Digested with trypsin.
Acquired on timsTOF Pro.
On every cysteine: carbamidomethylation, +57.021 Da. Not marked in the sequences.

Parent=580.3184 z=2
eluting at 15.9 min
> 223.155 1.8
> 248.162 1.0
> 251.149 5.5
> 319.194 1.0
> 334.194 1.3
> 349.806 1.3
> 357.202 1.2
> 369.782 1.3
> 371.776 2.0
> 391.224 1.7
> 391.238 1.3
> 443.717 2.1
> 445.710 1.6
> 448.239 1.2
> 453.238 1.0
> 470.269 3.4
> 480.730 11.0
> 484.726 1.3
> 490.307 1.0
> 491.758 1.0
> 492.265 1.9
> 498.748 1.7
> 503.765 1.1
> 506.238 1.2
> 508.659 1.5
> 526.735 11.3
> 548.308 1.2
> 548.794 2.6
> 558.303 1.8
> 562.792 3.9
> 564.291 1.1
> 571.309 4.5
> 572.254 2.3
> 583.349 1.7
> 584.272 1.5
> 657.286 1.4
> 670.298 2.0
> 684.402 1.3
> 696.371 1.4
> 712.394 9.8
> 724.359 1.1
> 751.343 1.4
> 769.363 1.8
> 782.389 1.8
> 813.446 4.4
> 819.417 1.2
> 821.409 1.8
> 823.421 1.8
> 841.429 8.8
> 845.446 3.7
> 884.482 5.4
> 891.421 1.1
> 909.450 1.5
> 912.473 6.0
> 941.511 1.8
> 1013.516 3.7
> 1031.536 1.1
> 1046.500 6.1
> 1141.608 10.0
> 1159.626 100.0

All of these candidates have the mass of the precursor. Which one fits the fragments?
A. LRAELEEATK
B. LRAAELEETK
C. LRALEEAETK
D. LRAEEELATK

A; LRAELEEATK.

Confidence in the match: 0.99
Matched peaks: 1159.63 precursor, 712.39 b6, 841.43 b7, 912.47 b8, 884.48 a8, 571.31 precursor-H2O++, 813.45 a7, 1013.52 b9, 470.27 b4, 823.42 b7-H2O, 498.75 b9-NH3++, 583.35 b5, 684.40 a6, 448.24 y4, 819.42 y7, 319.19 y3, 453.24 b4-NH3, 248.16 y2